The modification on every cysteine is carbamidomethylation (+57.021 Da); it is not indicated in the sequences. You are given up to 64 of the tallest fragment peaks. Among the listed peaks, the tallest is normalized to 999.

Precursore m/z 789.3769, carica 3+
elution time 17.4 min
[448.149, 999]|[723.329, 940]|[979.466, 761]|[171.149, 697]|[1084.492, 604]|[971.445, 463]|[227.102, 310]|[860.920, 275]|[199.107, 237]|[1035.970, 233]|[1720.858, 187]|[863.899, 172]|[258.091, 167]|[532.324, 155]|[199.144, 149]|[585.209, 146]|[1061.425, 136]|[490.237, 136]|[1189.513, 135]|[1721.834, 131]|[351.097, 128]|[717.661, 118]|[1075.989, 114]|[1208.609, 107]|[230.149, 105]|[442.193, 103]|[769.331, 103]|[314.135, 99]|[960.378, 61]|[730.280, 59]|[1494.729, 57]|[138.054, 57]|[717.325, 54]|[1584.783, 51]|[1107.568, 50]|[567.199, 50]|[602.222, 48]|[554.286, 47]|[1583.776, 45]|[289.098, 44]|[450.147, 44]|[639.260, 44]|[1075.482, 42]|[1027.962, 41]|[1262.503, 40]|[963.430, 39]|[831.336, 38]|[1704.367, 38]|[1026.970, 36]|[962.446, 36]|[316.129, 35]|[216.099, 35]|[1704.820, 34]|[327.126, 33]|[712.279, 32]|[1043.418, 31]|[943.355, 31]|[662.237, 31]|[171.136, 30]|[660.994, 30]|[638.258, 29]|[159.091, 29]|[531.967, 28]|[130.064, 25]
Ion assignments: y3 at 351.10, y4 at 448.15, y5 at 585.21, y7 at 769.33, y9 at 979.47, y9(2+) at 490.24, y10 at 1107.57, y10(2+) at 554.29, y11 at 1208.61, y15(2+) at 863.90, y17(2+) at 971.45, y18(2+) at 1035.97, y19(2+) at 1084.49, y19(3+) at 723.33, b2 at 199.14, y5-H2O at 567.20, y17-H2O(2+) at 962.45, y18-H2O(2+) at 1026.97, y19-H2O(2+) at 1075.48, a2 at 171.15, int PE-CO at 199.11, int SQ at 216.10, int PE at 227.10, int TK at 230.15, int PC at 258.09, int QC at 289.10, int PES at 314.14, int PESQ at 442.19, int PLAIH at 532.32, int PESQC at 602.22, int PESQCQ at 730.28
Candidates, best first:
1. VVPESQCQTETKPLAIHPCGD - very strong
Mods: only the fixed ones
Formula: C99H160N28O35S2
Precursor error: +2.0 ppm
Bonds covered: 11 of 20
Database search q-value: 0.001
Peptide ends: one end was not made by the enzyme
Order not fixed by the main ion series: S5-Q6, C7-E10, P13-L14, A15-I16, C19-D21

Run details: The sample was prepared from Mus musculus. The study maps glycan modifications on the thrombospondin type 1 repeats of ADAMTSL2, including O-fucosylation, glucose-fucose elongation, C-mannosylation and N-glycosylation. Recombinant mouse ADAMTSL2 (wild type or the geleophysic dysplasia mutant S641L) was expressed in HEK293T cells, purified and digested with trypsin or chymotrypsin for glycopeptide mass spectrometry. Recorded for this sample: strain: HEK293T (expression host); material: purified recombinant ADAMTSL2-Myc-6xHis protein. Proteolytic enzyme: trypsin. The measurements used Q Exactive as the mass spectrometer and HCD for fragmentation.